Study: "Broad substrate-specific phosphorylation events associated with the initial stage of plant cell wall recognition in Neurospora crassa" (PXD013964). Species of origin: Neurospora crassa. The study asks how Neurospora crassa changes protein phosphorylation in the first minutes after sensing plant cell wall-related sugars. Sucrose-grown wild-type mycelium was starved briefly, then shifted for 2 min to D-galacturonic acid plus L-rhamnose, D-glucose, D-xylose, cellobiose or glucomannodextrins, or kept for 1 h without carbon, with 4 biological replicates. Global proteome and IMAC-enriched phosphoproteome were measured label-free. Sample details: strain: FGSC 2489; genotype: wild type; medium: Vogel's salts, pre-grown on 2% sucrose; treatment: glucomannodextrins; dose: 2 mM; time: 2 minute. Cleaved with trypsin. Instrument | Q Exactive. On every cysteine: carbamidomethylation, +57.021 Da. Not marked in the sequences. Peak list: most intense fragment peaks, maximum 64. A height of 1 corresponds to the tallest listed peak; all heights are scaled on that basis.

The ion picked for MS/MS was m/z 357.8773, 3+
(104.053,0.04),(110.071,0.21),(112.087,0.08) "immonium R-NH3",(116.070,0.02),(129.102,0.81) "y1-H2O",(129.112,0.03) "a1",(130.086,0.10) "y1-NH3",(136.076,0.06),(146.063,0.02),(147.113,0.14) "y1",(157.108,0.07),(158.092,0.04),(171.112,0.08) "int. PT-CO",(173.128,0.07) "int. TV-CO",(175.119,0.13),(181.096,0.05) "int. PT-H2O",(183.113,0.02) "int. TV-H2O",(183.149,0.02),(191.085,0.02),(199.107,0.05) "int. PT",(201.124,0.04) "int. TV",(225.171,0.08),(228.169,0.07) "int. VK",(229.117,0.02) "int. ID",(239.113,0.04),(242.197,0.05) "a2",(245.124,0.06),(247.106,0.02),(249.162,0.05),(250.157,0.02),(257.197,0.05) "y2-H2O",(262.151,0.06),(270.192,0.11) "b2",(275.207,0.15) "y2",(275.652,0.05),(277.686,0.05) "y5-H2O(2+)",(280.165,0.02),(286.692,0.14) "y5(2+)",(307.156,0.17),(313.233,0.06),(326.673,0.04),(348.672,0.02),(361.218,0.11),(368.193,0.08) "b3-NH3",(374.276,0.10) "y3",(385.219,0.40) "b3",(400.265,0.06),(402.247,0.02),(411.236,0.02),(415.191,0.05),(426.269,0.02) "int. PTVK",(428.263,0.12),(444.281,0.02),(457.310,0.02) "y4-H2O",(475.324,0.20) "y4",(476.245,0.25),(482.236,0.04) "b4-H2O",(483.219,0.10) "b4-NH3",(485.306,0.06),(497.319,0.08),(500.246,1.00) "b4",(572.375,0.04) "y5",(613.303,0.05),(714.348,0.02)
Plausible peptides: {"RIDDPTVKK": "99%"}
Theoretical neutral mass: 1070.6084 Da
Share of listed intensity explained: 65%
Bond coverage: 7 of 8
Protein match: non-chaperonin molecular chaperone ATPase (hsp70-2, Q7RW06)
Observed mass: 1070.610 Da
Residues the ladder does not order: R1-I2